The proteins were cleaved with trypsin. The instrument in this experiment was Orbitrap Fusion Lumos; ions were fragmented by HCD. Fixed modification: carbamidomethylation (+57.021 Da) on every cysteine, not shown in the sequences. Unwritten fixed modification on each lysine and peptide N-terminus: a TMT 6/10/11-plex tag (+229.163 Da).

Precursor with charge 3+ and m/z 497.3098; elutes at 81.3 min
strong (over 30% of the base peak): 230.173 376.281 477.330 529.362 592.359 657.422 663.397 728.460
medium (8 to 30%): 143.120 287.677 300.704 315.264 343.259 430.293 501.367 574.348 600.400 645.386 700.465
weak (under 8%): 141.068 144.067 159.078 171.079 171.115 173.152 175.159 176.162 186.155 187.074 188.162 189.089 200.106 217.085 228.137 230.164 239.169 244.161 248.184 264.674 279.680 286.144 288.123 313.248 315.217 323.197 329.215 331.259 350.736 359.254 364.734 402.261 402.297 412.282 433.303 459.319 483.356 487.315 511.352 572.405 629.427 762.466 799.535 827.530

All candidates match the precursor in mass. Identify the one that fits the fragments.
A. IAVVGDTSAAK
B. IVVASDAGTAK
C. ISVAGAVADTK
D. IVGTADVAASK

Candidate C: ISVAGAVADTK. The number of matched b and y ions is 2 for A, 2 for B, 13 for C and 3 for D.

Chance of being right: 0.99
Marked peaks: [(143.120, "internal VA-CO"), (159.078, "internal AD-CO"), (171.115, "internal VA"), (187.074, "internal AD"), (189.089, "internal DT-CO"), (200.106, "internal AGA"), (217.085, "internal DT"), (228.137, "internal VAG"), (230.164, "y2-H2O++"), (230.173, "tag ion"), (239.169, "y2++"), (286.144, "internal VAD"), (287.677, "y3-H2O++"), (288.123, "internal ADT"), (315.264, "a1"), (323.197, "y4-H2O++"), (343.259, "b1"), (359.254, "y1-NH3"), (376.281, "y1"), (402.297, "a2"), (412.282, "b2-H2O"), (430.293, "b2"), (459.319, "y2-H2O"), (477.330, "y2"), (501.367, "a3"), (511.352, "b3-H2O"), (529.362, "b3"), (572.405, "a4"), (574.348, "y3-H2O"), (592.359, "y3"), (600.400, "b4"), (629.427, "a5"), (645.386, "y4-H2O"), (657.422, "b5"), (663.397, "y4"), (700.465, "a6"), (728.460, "b6"), (762.466, "y5"), (799.535, "a7"), (827.530, "b7")]